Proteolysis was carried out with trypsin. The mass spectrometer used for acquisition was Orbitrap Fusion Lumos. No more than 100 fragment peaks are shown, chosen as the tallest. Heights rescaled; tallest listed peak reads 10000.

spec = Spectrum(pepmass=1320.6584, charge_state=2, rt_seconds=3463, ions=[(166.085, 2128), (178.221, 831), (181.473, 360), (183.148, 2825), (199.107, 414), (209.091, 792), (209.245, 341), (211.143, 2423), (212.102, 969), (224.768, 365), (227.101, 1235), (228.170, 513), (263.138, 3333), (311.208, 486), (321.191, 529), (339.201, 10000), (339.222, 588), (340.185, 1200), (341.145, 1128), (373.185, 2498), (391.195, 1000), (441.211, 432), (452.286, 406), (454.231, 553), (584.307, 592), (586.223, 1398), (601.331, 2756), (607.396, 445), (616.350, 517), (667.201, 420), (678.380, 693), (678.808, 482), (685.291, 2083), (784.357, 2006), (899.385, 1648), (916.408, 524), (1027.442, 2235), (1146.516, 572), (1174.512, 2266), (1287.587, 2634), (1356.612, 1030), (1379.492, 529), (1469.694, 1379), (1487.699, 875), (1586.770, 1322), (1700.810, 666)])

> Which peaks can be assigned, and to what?
166.09 y1
183.15 int IP-CO
199.11 int PE-CO
209.09 int PE-H2O
211.14 int IP
212.10 int NP
227.10 int PE
263.14 y2
339.20 int PIQ
340.19 int PEI
341.15 int NPE
373.19 y3-H2O
391.20 y3
452.29 int IPIQ
584.31 y5-NH3
586.22 b5
601.33 y5
678.38 int PEIPIQ
678.81 b12-H2O 2+
685.29 b6
784.36 b7
899.39 b8
1027.44 b9
1146.52 a10
1174.51 b10
1287.59 b11
1356.61 b12-H2O
1469.69 b13-H2O
1487.70 b13
1586.77 b14
1700.81 b15

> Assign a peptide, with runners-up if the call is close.
FDGHEVVDQFISLVNPEIPIQPF
Est. probability: 99%

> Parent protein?
DNA polymerase III, epsilon subunit (Fjoh_3451, A5FEB0), residues 27 to 49.

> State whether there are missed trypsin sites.
No missed cleavages.

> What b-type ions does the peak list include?
b5, b6, b7, b8, b9, b10, b11, b13, b14 and b15.

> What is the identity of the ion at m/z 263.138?
That peak, m/z 263.138, is y2: the last 2 residues (PF), charge 1+.